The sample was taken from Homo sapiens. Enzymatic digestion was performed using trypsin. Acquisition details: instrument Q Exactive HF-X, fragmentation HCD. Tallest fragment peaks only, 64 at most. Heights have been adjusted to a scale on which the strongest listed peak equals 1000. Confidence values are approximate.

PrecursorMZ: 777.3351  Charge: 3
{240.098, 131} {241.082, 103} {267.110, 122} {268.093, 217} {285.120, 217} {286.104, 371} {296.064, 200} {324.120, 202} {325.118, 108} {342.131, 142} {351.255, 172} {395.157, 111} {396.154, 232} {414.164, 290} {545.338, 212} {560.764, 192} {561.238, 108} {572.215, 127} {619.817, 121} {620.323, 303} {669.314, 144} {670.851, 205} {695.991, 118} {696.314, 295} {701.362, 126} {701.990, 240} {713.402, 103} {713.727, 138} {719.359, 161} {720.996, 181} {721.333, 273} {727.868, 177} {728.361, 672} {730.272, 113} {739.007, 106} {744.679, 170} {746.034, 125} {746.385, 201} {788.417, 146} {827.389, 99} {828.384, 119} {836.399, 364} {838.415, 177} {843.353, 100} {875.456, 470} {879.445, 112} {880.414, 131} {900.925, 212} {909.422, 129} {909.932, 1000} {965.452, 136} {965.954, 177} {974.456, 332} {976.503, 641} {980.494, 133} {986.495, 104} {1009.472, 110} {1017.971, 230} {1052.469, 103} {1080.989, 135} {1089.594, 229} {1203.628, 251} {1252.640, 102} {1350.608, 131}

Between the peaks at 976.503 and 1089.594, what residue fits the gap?
The separation is 113.091, consistent with leucine or isoleucine (L/I) at residue mass 113.084.

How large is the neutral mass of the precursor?
That works out to 2328.983 Da: (m/z − 1.00728) × 3.

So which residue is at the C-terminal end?
Lysine, symbol K.

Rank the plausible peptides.
AGS(+79.97)SEFDSEHNLTSNEGHSLK(+4.03)
P(correct): 0.90
Next best: AGSS(+79.97)EFDSEHNLTSNEGHSLK(+4.03) (0.10)

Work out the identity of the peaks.
- 267.110: EH internal
- 285.120: b4-H3PO4
- 296.064: b3
- 351.255: y3
- 414.164: b5-H3PO4
- 545.338: y5
- 561.238: b6-H3PO4
- 572.215: b11-H3PO4²⁺
- 670.851: y12²⁺
- 744.679: prec-H3PO4³⁺
- 788.417: y7
- 827.389: y15-H2O²⁺
- 836.399: y15²⁺
- 875.456: y8
- 900.925: y16-H2O²⁺
- 909.932: y16²⁺
- 965.452: y17-H2O²⁺
- 965.954: y17-H2O²⁺ 13C
- 974.456: y17²⁺
- 976.503: y9
- 1017.971: y18²⁺
- 1080.989: y20-H3PO4²⁺
- 1089.594: y10
- 1203.628: y11

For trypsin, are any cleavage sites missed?
None were missed.

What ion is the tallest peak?
At m/z 909.932 the ion is y16²⁺, which denotes the last 16 residues (FDSEHNLTSNEGHSLK), charge 2+.